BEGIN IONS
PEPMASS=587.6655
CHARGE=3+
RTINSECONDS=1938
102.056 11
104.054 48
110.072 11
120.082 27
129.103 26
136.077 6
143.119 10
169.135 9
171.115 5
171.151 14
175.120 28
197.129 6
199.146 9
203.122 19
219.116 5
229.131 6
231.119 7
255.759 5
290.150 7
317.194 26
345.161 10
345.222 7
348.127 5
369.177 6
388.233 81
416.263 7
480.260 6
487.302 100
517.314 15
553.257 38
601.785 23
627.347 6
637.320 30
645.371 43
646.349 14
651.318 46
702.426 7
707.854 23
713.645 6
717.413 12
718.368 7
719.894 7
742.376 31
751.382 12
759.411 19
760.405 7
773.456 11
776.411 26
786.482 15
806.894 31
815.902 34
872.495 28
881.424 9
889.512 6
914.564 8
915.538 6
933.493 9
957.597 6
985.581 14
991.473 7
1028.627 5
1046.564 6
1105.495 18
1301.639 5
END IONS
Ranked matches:
1) KYQPEIILMGATAIGR	99%
Modifications: none
Molecular formula: C79H133N21O22S
Monoisotopic mass: 1759.9655 Da
Mass error: +5.2 ppm
Bonds covered: 8 of 15
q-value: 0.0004
Organism: Acididesulfobacillus acetoxydans
Neutral mass: 1759.975 Da
Residues whose order the peaks leave open: K1-I6, G10-A11, I14-G15
Identified fragments: immonium E at 102.056; immonium M at 104.054; immonium Y at 136.077; y1+ at 175.120; y3+ at 345.222; y4+ at 416.263; y5+ at 517.314; y7+ at 645.371; b6-NH3+ at 742.376; b6+ at 759.411; y8+ at 776.411; b7+ at 872.495; y9+ at 889.512; b8+ at 985.581
Looks chimeric with: MVNIAMHGHNPVLSEMVVAAAR, 4+, precursor 587.55. Ions: b2+ at 231.119; y3+ at 317.194; b3+ at 345.161; y4+ at 388.233; y5+ at 487.302; y7+ at 717.413; y9+ at 933.493; b12+ at 1301.639

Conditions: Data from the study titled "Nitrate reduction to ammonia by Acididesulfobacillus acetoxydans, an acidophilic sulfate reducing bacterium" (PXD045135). The sample was taken from Acididesulfobacillus acetoxydans. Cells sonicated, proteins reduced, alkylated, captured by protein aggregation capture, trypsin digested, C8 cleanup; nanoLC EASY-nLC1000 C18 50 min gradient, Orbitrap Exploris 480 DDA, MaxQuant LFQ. Experimental condition: strain: DSM 29876; material: cells; medium: anoxic basal medium with glycerol and yeast extract; time: mid-exponential phase; treatment: nitrate as electron acceptor (20 mM nitrate). Enzymatic digestion was performed using trypsin. Instrument = Orbitrap Exploris 480; fragmentation = HCD.